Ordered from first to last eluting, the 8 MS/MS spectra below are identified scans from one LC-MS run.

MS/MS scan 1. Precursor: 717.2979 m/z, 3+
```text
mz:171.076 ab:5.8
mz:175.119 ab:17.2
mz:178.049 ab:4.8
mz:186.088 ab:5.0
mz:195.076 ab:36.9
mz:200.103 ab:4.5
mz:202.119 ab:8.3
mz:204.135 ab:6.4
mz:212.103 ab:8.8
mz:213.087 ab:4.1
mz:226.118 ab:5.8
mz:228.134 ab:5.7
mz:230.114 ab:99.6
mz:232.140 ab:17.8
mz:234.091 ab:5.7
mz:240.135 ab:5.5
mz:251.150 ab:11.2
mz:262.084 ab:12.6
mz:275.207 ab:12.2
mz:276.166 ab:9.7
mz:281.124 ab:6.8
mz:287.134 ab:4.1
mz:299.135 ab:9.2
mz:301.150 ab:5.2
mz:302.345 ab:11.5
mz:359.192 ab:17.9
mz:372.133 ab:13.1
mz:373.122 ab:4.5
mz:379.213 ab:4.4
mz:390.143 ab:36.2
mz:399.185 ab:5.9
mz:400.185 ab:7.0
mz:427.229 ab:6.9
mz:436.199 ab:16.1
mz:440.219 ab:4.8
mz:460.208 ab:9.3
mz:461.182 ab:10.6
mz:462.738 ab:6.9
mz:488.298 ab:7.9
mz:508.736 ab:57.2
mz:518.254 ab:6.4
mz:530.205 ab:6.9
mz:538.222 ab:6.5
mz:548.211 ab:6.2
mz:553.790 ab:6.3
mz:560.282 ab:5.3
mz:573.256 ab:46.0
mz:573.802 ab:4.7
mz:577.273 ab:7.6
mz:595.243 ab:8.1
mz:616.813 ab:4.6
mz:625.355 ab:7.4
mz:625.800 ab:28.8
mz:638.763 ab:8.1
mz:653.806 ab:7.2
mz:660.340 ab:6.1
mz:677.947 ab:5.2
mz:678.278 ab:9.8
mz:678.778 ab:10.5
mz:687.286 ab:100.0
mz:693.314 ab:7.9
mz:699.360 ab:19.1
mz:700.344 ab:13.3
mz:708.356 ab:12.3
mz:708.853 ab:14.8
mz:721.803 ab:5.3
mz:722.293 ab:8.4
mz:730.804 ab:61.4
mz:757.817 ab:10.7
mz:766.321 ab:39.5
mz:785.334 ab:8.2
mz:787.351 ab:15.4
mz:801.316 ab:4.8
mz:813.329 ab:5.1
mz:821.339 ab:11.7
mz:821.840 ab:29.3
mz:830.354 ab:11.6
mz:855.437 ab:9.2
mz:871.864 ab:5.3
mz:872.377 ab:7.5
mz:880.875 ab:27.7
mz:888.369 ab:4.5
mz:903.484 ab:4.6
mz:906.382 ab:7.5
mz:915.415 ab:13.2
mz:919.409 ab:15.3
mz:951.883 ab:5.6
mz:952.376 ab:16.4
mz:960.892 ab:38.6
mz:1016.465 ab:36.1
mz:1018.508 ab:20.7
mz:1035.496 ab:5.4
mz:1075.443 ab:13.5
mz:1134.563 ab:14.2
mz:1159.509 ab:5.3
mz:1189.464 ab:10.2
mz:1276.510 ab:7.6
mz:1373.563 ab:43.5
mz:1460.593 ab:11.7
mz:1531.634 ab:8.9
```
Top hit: TQC(cam)TQASPSNC(cam)QVDHC(cam)TR (confident)
Monoisotopic mass: 2148.8735 Da | Precursor neutral mass: 2148.872 Da
Ions assigned:
- 175.119: y1
- 200.103: QA internal
- 202.119: a2
- 212.103: b2-H2O
- 213.087: b2-NH3
- 228.134: QV internal
- 230.114: b2
- 234.091: C(cam)T-CO internal
- 262.084: C(cam)T internal
- 276.166: y2
- 281.124: PSN-H2O internal
- 287.134: y4 2+
- 299.135: PSN internal
- 301.150: TQA internal
- 372.133: b3-H2O
- 373.122: b3-NH3
- 390.143: b3
- 436.199: y3
- 461.182: C(cam)TQA internal
- 538.222: y8 2+
- 573.256: y4
- 595.243: y9 2+
- 638.763: y10 2+
- 678.278: y11-H2O 2+
- 678.778: y11-NH3 2+
- 687.286: y11 2+
- 721.803: y12-H2O 2+
- 722.293: y12-NH3 2+
- 730.804: y12 2+
- 757.817: y13-NH3 2+
- 766.321: y13 2+
- 787.351: y6
- 821.339: y14-H2O 2+
- 821.840: y14-NH3 2+
- 830.354: y14 2+
- 871.864: y15-H2O 2+
- 880.875: y15 2+
- 915.415: y7
- 951.883: y16-H2O 2+
- 952.376: y16-NH3 2+
- 960.892: y16 2+
- 1075.443: b10
- 1189.464: y9
- 1276.510: y10
- 1373.563: y11
- 1460.593: y12
- 1531.634: y13

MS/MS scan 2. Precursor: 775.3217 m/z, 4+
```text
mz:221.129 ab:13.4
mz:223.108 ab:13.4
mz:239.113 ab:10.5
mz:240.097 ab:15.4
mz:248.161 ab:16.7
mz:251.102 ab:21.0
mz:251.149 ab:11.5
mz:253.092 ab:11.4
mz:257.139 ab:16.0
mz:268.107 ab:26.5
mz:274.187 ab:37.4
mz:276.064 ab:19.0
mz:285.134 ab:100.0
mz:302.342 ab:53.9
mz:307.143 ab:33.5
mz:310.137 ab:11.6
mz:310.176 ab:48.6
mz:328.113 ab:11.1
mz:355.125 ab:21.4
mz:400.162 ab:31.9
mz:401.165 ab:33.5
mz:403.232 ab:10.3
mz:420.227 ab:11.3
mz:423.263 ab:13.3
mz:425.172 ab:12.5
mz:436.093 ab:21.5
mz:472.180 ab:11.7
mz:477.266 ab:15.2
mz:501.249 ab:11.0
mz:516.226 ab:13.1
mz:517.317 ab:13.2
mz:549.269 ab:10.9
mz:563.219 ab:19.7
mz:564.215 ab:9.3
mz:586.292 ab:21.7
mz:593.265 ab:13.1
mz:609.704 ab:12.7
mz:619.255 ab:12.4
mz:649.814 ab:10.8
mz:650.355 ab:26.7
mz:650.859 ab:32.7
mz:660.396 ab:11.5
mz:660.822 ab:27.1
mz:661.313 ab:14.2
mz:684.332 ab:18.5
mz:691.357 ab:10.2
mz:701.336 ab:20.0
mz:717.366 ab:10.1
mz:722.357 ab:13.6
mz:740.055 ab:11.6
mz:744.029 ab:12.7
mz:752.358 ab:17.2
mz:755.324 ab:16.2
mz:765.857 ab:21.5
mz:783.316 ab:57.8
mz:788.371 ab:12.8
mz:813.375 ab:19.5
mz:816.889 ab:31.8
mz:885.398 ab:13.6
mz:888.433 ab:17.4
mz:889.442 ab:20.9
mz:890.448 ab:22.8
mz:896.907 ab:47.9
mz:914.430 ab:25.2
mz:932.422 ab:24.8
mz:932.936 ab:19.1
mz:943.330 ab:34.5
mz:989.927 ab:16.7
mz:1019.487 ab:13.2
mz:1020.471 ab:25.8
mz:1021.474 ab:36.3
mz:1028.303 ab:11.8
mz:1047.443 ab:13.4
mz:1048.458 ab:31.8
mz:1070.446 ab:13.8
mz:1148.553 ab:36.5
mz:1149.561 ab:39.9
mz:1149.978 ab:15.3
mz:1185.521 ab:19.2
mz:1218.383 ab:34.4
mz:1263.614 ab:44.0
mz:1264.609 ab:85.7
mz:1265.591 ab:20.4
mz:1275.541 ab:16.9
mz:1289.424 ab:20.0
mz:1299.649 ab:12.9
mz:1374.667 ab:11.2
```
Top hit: QQDAHGYC(cam)C(cam)DAC(cam)GGDRVPHTEC(cam)TLYK (fairly confident)
Monoisotopic mass: 3097.2535 Da | Precursor neutral mass: 3097.258 Da
Ions assigned:
- 239.113: b2-H2O
- 240.097: b2-NH3
- 310.137: b6-H2O 2+
- 310.176: y2
- 355.125: b3-NH3
- 423.263: y3
- 425.172: b4-H2O
- 436.093: C(cam)C(cam)D internal
- 472.180: b8-NH3 2+
- 563.219: b5-NH3
- 609.704: b10-NH3 2+
- 619.255: b6-H2O
- 684.332: y5
- 783.316: b7-NH3
- 788.371: y13 2+
- 813.375: y6
- 816.889: y14 2+
- 896.907: y15 2+
- 914.430: y7
- 932.422: y16 2+
- 943.330: b8-NH3
- 989.927: y17 2+
- 1148.553: y9
- 1149.561: y9 M+1
- 1149.978: y19 2+
- 1218.383: b10-NH3
- 1289.424: b11-NH3

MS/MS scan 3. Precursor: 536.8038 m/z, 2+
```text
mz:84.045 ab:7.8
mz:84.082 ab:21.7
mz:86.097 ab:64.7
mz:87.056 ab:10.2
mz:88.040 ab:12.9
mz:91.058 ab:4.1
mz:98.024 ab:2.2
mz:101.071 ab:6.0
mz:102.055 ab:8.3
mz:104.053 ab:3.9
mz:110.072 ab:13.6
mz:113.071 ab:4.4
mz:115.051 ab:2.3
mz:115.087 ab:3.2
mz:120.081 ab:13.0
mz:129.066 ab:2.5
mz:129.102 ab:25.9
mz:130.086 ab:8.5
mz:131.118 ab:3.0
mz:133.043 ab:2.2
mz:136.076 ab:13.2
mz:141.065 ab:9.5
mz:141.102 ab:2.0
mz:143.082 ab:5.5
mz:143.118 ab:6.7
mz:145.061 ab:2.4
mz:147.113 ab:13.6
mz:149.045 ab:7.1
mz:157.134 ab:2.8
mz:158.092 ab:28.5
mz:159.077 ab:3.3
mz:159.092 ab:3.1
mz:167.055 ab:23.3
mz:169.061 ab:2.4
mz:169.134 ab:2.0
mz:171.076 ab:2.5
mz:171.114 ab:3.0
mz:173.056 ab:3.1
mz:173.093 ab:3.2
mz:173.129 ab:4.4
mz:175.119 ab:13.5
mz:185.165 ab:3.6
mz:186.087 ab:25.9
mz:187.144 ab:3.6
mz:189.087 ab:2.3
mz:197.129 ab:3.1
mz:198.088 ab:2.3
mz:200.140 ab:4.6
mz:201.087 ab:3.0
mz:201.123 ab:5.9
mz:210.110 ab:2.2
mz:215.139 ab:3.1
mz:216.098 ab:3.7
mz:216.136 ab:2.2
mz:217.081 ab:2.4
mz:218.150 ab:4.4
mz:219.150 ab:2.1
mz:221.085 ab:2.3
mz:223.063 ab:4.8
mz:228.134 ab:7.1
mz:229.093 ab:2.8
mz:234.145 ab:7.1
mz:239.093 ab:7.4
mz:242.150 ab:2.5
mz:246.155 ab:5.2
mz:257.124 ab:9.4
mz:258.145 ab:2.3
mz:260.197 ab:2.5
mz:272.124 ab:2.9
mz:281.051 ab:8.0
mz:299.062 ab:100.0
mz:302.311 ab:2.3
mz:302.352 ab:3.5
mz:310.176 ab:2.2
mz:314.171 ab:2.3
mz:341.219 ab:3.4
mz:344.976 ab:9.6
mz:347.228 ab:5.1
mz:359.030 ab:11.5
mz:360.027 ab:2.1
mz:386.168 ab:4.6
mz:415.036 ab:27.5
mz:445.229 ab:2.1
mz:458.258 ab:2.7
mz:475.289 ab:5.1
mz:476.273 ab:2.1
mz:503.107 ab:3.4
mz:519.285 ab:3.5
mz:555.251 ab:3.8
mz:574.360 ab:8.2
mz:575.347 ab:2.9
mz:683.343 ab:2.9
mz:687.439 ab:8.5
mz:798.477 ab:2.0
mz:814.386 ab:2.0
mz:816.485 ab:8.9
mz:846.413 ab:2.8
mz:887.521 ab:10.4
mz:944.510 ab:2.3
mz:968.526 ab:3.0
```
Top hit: NAAEIVQISK (confident)
Monoisotopic mass: 1071.5924 Da | Precursor neutral mass: 1071.593 Da
Ions assigned:
- 84.045: imm(E-H2O)
- 84.082: imm(K-NH3)
- 86.097: imm(L/I)
- 87.056: a1
- 101.071: imm(Q)
- 102.055: imm(E)
- 129.102: y1-H2O
- 130.086: y1-NH3
- 147.113: y1
- 158.092: a2
- 169.061: b2-NH3
- 186.087: b2
- 216.136: y2-H2O
- 234.145: y2
- 257.124: b3
- 272.124: AAE internal
- 314.171: AEI internal
- 341.219: IVQ internal
- 347.228: y3
- 386.168: b4
- 458.258: y4-NH3
- 475.289: y4
- 574.360: y5
- 687.439: y6
- 798.477: y7-H2O
- 816.485: y7
- 887.521: y8

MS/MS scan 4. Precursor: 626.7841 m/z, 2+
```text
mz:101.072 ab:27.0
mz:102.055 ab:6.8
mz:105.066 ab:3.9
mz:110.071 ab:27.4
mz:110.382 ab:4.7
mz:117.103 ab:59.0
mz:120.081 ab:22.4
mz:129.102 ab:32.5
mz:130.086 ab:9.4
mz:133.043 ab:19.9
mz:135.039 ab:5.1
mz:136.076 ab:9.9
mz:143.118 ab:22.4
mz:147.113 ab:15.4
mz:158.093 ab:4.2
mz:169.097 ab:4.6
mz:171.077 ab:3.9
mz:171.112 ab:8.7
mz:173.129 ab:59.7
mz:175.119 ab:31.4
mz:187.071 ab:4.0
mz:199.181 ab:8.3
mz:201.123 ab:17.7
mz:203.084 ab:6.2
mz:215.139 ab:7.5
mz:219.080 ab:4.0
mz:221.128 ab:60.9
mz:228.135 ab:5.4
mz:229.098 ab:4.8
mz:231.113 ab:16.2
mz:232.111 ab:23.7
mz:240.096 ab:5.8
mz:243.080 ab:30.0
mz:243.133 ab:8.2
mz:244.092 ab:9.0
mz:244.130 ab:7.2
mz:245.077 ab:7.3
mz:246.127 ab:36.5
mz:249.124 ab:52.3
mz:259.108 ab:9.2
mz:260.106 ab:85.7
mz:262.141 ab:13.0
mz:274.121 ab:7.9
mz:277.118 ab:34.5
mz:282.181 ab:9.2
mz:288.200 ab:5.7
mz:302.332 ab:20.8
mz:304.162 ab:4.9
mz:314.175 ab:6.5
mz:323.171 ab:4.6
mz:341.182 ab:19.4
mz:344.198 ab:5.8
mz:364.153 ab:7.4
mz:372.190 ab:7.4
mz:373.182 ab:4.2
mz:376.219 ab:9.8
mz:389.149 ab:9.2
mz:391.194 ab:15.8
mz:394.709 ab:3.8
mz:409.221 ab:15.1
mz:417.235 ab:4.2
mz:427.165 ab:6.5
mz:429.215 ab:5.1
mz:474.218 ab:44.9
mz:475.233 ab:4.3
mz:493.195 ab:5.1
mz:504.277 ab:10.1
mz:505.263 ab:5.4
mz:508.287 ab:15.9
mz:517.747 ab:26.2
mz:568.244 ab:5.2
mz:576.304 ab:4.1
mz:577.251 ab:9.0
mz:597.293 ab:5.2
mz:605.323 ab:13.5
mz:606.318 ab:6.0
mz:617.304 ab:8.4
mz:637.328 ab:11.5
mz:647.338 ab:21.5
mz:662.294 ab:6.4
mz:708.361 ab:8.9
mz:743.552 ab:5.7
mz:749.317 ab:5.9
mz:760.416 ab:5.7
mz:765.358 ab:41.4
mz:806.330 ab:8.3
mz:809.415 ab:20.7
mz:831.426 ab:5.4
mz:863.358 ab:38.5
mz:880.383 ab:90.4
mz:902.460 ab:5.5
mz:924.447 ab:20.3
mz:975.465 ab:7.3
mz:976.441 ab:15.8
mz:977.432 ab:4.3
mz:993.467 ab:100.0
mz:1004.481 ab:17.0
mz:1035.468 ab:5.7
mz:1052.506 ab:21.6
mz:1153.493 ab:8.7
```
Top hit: VC(cam)IDC(cam)TLSER (confident)
Monoisotopic mass: 1251.5588 Da | Precursor neutral mass: 1251.554 Da
Ions assigned:
- 102.055: imm(E)
- 133.043: imm(C(cam))
- 158.093: y1-NH3
- 175.119: y1
- 232.111: a2
- 260.106: b2
- 304.162: y2
- 373.182: y3-H2O
- 389.149: C(cam)ID internal
- 391.194: y3
- 504.277: y4
- 568.244: y9-H2O 2+
- 577.251: y9 2+
- 605.323: y5
- 765.358: y6
- 863.358: y7-NH3
- 880.383: y7
- 975.465: y8-H2O
- 976.441: y8-NH3
- 993.467: y8
- 1153.493: y9
Apparently also in the isolation window: TFDEIAAETQK (2+), giving y1 147.113, b2 249.124, b3 364.153, y3 376.219, b4 493.195, y4 505.263, y6 647.338, y7 760.416

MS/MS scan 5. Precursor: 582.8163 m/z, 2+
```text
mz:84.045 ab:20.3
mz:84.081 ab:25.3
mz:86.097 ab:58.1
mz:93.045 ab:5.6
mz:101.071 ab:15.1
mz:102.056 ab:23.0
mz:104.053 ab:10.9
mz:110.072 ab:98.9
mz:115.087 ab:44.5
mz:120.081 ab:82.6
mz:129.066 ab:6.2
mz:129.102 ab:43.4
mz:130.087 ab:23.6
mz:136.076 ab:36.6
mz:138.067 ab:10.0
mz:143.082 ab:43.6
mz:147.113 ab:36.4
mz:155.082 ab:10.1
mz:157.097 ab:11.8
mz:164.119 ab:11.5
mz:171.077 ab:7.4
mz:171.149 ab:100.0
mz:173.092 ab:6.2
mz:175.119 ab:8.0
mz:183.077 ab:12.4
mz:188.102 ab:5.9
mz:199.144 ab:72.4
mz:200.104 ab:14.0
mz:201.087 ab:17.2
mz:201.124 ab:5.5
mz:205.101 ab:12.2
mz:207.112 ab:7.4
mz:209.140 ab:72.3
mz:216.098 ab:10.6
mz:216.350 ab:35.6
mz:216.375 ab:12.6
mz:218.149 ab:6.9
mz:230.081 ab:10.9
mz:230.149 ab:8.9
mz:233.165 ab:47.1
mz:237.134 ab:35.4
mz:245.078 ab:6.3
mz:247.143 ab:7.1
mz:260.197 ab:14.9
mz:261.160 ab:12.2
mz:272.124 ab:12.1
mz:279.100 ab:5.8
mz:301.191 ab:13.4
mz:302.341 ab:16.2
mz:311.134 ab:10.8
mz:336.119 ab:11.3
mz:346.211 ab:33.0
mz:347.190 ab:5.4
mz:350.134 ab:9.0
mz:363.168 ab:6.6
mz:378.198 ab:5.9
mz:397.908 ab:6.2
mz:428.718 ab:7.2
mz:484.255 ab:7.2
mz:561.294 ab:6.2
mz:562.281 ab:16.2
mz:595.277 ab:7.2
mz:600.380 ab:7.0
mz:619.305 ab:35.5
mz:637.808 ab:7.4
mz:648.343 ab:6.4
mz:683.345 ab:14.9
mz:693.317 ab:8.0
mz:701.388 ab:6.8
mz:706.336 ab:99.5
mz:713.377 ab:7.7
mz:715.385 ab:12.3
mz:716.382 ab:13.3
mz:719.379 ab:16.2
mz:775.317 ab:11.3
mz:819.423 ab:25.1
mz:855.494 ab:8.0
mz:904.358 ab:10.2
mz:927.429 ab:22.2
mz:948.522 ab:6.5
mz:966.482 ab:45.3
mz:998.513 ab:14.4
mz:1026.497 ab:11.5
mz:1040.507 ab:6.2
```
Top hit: VVFISGPSSSGK (confident)
Monoisotopic mass: 1163.6186 Da | Species: Giardia duodenalis | Precursor neutral mass: 1163.618 Da
Ions assigned:
- 84.081: imm(K-NH3)
- 86.097: imm(L/I)
- 120.081: imm(F)
- 129.102: y1-H2O
- 130.087: y1-NH3
- 147.113: y1
- 171.149: a2
- 199.144: b2
- 272.124: PSS internal
- 346.211: b3
- 378.198: y4
- 562.281: y6
- 619.305: y7
- 706.336: y8
- 819.423: y9
- 966.482: y10

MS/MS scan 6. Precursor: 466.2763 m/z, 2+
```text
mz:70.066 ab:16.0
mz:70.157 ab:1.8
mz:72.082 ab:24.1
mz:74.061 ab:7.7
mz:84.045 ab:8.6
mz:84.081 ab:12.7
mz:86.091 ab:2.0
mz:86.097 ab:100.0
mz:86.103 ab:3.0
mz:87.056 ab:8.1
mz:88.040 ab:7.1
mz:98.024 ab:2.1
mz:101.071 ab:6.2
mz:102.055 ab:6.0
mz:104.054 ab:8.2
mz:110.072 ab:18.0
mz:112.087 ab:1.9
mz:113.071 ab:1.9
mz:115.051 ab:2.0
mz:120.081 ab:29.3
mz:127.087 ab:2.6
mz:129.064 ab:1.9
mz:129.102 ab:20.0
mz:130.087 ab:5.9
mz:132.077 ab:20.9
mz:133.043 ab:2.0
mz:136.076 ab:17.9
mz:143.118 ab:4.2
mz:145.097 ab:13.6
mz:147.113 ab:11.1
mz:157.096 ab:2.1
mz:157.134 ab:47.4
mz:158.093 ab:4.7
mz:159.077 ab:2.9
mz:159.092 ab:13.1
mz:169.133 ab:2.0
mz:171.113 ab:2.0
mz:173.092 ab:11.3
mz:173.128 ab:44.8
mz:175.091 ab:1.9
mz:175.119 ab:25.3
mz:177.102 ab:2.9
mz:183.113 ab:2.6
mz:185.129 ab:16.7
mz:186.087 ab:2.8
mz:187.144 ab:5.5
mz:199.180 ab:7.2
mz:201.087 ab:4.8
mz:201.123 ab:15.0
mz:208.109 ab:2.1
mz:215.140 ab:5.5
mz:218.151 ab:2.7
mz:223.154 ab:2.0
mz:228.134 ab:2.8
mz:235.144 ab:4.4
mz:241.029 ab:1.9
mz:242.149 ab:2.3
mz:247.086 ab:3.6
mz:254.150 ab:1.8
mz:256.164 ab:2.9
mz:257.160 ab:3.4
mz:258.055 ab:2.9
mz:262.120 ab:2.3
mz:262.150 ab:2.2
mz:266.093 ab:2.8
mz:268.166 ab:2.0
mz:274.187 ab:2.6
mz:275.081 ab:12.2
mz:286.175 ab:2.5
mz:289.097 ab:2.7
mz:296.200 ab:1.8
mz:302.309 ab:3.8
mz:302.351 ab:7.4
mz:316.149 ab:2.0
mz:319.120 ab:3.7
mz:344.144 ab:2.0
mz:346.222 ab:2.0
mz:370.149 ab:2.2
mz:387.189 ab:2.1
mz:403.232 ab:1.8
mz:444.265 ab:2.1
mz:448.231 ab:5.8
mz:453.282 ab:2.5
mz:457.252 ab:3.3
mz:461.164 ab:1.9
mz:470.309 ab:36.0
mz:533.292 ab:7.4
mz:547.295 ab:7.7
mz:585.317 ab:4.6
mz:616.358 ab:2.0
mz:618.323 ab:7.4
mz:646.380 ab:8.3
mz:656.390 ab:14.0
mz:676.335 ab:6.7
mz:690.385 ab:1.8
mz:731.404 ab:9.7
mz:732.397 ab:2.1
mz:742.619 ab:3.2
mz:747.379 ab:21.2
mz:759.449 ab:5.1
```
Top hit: TAIISDIAK (confident)
Monoisotopic mass: 930.5386 Da | Precursor neutral mass: 930.538 Da
Ions assigned:
- 74.061: a1
- 84.081: imm(K-NH3)
- 86.097: imm(L/I)
- 88.040: imm(D)
- 129.102: y1-H2O
- 130.087: y1-NH3
- 145.097: a2
- 147.113: y1
- 173.092: b2
- 201.123: y2-NH3
- 218.151: y2
- 268.166: b3-H2O
- 286.175: b3
- 316.149: ISD internal
- 387.189: SDIA internal
- 533.292: y5
- 646.380: y6

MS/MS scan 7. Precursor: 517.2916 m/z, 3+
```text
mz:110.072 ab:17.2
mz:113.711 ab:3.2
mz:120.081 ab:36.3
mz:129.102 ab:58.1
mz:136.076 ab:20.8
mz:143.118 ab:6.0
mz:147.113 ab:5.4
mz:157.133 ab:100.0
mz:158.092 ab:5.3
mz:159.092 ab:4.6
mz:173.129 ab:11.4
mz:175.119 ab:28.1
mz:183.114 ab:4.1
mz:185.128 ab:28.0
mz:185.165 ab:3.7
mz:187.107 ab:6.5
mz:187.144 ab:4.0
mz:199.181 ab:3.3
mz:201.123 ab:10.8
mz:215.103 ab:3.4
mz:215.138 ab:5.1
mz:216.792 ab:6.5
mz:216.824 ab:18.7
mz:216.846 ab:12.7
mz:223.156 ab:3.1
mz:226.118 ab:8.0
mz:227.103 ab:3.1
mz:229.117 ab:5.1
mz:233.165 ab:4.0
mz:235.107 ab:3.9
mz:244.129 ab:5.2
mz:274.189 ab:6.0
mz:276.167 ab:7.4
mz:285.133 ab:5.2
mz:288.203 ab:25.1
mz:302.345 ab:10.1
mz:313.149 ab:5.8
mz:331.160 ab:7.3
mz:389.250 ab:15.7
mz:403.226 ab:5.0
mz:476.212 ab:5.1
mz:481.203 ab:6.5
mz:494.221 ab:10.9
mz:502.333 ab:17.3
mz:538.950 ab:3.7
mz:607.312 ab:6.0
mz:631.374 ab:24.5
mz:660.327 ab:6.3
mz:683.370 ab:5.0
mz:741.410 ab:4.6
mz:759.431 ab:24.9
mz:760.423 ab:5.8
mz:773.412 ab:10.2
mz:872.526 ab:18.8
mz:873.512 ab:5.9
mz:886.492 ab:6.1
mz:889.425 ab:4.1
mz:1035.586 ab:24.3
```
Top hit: ALSDKYIQELLTR (confident)
Monoisotopic mass: 1548.8512 Da | Species: Giardia duodenalis | Precursor neutral mass: 1548.853 Da
Ions assigned:
- 136.076: imm(Y)
- 157.133: a2
- 158.092: y1-NH3
- 173.129: LS-CO internal
- 175.119: y1
- 183.114: LS-H2O internal
- 185.128: b2
- 187.144: LT-CO internal
- 201.123: LS internal
- 215.138: LT internal
- 244.129: DK internal
- 276.167: y2
- 331.160: b6-NH3 2+
- 389.250: y3
- 494.221: SDKY internal
- 502.333: y4
- 631.374: y5
- 660.327: b6-H2O
- 683.370: y11 2+
- 759.431: y6
- 773.412: b7-H2O
- 872.526: y7
- 1035.586: y8

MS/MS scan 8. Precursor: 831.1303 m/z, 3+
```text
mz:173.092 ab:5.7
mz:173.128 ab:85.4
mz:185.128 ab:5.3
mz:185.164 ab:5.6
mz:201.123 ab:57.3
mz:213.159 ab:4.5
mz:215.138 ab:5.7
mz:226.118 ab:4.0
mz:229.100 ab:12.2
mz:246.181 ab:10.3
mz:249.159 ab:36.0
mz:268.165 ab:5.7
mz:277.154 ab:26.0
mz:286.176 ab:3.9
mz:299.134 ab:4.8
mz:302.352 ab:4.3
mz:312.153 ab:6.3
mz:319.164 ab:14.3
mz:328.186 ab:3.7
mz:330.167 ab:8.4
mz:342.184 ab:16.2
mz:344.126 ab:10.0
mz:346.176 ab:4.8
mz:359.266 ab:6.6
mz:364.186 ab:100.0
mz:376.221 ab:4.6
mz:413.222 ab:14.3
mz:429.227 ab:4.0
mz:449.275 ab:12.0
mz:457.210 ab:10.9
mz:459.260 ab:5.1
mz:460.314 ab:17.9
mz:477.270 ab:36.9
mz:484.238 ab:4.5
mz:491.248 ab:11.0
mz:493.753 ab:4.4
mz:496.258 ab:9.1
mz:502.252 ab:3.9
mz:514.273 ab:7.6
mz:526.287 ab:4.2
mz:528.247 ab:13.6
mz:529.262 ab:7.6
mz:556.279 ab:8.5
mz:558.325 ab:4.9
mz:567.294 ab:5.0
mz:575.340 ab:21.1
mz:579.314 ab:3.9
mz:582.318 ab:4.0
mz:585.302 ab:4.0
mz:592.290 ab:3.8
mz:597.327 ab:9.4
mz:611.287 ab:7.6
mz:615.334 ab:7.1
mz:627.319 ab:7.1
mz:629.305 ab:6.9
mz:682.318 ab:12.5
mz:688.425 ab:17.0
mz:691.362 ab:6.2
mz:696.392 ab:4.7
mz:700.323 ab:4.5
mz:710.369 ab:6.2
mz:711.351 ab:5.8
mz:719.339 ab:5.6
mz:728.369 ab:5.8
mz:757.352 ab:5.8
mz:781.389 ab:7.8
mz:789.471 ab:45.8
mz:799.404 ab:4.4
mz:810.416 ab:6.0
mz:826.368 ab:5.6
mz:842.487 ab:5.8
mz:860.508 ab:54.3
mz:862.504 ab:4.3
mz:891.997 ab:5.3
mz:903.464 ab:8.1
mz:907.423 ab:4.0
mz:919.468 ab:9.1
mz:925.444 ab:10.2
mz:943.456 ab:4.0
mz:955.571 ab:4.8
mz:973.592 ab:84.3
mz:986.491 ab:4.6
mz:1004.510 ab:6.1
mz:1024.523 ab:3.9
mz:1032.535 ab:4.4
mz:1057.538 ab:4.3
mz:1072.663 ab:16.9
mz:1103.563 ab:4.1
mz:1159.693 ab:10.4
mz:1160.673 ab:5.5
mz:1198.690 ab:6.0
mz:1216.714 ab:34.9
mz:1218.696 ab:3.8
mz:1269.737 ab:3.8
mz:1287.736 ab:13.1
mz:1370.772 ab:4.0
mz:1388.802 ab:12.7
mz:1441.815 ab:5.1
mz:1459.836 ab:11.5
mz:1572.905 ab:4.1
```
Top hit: SIYIVDPMLATAGSVIATIDTLVK (confident)
Monoisotopic mass: 2490.3655 Da | Precursor neutral mass: 2490.369 Da
Ions assigned:
- 173.092: AT internal
- 173.128: a2
- 185.128: LA internal
- 185.164: IV-CO internal
- 201.123: b2
- 213.159: IV internal
- 215.138: TI internal
- 229.100: PM internal
- 246.181: y2
- 249.159: IY-CO internal
- 268.165: LAT-H2O internal
- 277.154: IY internal
- 286.176: LAT internal
- 312.153: VDP internal
- 328.186: IVD internal
- 330.167: TID internal
- 342.184: PML internal
- 344.126: DPM internal
- 346.176: b3-H2O
- 359.266: y3
- 364.186: b3
- 376.221: YIV internal
- 413.222: PMLA internal
- 449.275: a4
- 457.210: DPML internal
- 459.260: b4-H2O
- 460.314: y4
- 477.270: b4
- 491.248: YIVD internal
- 558.325: b5-H2O
- 575.340: y5
- 585.302: PMLATA internal
- 688.425: y6
- 691.362: b6
- 789.471: y7
- 860.508: y8
- 891.997: y18-H2O 2+
- 919.468: b8
- 973.592: y9
- 1032.535: b9
- 1072.663: y10
- 1159.693: y11
- 1216.714: y12
- 1269.737: y13-H2O
- 1388.802: y14
- 1441.815: y15-H2O
- 1459.836: y15

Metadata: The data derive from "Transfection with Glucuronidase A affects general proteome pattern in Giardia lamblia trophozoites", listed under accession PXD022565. Derived from Giardia duodenalis assemblage B. Trophozoite pellets lysed in 8 M urea, reduced, alkylated, acetone precipitated, trypsin digested; 500 ng injected in triplicate on EASY-nLC 1000 C18 60 min gradient, Q Exactive HF, top-15 data-dependent acquisition. The protease here was trypsin. These are HCD spectra acquired on Q Exactive HF.